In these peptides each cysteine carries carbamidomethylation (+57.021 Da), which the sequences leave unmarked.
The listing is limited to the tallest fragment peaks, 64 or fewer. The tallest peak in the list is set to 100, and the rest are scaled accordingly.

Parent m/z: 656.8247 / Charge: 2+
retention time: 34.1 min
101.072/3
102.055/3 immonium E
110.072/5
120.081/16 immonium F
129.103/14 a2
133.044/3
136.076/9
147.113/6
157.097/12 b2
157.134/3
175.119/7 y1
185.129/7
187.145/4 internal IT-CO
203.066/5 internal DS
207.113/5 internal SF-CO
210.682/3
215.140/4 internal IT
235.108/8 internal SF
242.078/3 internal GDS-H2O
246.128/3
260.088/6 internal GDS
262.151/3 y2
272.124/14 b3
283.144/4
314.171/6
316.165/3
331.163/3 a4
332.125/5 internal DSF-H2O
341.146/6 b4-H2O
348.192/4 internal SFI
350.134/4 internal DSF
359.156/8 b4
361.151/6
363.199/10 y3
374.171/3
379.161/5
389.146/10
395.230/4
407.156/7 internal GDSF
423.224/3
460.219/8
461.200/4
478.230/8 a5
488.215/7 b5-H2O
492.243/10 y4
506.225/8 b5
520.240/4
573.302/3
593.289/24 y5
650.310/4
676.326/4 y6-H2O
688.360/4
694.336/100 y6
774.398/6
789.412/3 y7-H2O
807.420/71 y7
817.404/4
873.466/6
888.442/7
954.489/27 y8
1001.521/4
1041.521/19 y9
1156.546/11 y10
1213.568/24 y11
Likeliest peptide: VGDSFITTETSR 0.99
Monoisotopic mass: 1311.6307 Da
Error: +3.2 ppm
Protein match: protein disulfide-isomerase (LOC116305384, A0A6P8IV09)
Position in protein: 316-327
Precursor neutral mass: 1311.635 Da

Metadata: Organism: Actinia fragacea. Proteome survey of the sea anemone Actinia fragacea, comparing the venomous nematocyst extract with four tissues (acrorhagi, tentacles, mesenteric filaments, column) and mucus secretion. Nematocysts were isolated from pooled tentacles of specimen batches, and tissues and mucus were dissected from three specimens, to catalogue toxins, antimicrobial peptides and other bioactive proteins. Sample details: extract: SDT buffer protein extract, trypsin digest. Protein cleavage by trypsin. The measurements used Q Exactive HF as the mass spectrometer and HCD for fragmentation.